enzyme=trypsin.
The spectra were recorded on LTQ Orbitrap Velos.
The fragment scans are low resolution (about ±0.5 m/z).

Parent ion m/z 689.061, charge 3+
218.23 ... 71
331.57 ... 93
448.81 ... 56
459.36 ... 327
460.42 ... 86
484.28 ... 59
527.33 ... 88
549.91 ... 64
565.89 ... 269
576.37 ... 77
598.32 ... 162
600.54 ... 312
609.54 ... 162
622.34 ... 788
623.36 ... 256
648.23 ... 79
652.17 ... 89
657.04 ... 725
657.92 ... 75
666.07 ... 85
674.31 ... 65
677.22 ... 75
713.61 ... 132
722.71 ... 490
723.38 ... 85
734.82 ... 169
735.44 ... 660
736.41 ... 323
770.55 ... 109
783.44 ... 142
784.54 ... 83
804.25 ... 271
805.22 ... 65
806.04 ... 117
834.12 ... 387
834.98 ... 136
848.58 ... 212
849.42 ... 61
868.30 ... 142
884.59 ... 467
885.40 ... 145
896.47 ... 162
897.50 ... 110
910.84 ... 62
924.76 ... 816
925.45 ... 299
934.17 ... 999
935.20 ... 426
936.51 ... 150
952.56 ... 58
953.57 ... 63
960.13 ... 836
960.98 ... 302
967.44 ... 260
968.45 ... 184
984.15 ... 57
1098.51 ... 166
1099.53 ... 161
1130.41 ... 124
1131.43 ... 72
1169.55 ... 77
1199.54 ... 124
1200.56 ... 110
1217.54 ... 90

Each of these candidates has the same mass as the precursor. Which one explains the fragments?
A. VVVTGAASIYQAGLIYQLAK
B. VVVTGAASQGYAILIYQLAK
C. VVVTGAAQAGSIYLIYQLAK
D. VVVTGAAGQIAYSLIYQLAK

D, that is, VVVTGAAGQIAYSLIYQLAK. Matched b and y ion counts: 14 for A, 14 for B, 14 for C and 22 for D.

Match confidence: 0.99
Fragment matches: y2 218.23 | y4 459.36 | y5 622.34 | y6 735.44 | y7 848.58 | y9 1098.51 | y9^2 549.91 | y10 1169.55 | y13^2 734.82 | y16^2 834.12 | y17^2 884.59 | y18^2 934.17 | b6 527.33 | b7 598.32 | b9 783.44 | b10 896.47 | b10^2 448.81 | b11 967.44 | b11^2 484.28 | b12 1130.41 | b12^2 565.89 | b13 1217.54 | b13^2 609.54 | b14^2 666.07 | b15^2 722.71 | b16^2 804.25 | b17^2 868.30 | b18^2 924.76 | b19^2 960.13 | y10-18^2 576.37 | b13-18 1199.54 | b13-18^2 600.54 | b14-18^2 657.04 | b15-18^2 713.61 | y4 iso1 460.42 | y5 iso1 623.36 | y6 iso1 736.41 | b9 iso1 784.54 | y7 iso1 849.42 | b10 iso1 897.50 | b11 iso1 968.45 | b12 iso1 1131.43 | b13-18 iso1 1200.56